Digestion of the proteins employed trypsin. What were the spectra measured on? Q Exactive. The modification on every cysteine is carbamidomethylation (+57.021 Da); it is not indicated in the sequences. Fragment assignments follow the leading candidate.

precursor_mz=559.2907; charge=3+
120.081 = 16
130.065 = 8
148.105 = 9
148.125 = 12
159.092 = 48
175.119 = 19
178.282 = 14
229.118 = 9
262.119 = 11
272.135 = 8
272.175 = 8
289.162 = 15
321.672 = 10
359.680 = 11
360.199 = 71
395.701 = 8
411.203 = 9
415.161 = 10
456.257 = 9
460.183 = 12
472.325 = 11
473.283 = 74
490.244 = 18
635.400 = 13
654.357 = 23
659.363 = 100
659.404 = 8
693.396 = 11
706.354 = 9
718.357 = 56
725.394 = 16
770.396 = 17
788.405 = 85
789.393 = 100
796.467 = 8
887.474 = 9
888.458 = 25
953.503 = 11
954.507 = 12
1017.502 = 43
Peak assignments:
175.119: y1
289.162: y2
360.199: y3
473.283: y4
659.363: y5
788.405: y6
887.474: y7
490.244: b4
718.357: b6
359.680: b6++
789.393: b7
888.458: b8
1017.502: b9
272.135: y2-NH3
456.257: y4-NH3
321.672: y5-NH3++
770.396: y6-H2O
654.357: b6-CH4SO
725.394: b7-CH4SO
953.503: b9-CH4SO
229.118: int(LD)
159.092: imm(W)
954.507: b9-CH4SO 13C
Best match: RM(ox)SVLDAVEWIANR (confidence 0.99)
Mods: oxidation on M2
Calculated monoisotopic mass: 1674.8512 Da
Precursor error: -0.5 ppm
Bond coverage: 9 of 13
Measured neutral mass: 1674.850 Da